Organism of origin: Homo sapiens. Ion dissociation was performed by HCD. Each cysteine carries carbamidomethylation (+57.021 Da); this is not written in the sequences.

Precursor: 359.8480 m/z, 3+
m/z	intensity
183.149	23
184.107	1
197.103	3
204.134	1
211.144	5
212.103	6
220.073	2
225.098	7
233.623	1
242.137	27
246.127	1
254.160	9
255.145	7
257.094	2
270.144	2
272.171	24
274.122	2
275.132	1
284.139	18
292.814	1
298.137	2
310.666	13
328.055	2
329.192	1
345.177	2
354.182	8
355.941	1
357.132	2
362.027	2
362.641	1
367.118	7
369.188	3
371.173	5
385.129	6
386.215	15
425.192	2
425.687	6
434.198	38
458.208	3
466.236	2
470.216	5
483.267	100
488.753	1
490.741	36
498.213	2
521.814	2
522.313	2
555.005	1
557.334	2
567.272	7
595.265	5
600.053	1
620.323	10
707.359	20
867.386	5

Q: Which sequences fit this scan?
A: PLCSHPNPR 99%

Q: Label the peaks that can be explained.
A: [(183.149, "a2"), (184.107, "internal PN-28"), (197.103, "internal SH-28"), (211.144, "b2"), (212.103, "internal PN"), (225.098, "internal SH"), (233.623, "y4-17(2+)"), (242.137, "y4(2+)"), (246.127, "internal LC-28"), (254.160, "y2-18"), (255.145, "y2-17"), (272.171, "y2"), (274.122, "internal LC"), (298.137, "b5(2+)"), (310.666, "y5(2+)"), (345.177, "y6-18(2+)"), (354.182, "y6(2+)"), (367.118, "internal CSH-18"), (369.188, "y3-17"), (371.173, "b3"), (385.129, "internal CSH"), (386.215, "y3"), (425.192, "y7-18(2+)"), (425.687, "y7-17(2+)"), (434.198, "y7(2+)"), (458.208, "b4"), (466.236, "y4-17"), (483.267, "y4"), (490.741, "y8(2+)"), (498.213, "internal LCSH"), (567.272, "a5"), (595.265, "b5"), (620.323, "y5"), (707.359, "y6"), (867.386, "y7")]

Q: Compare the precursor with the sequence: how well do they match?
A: The calculated m/z comes out at 359.8468, for an error of +3.4 ppm.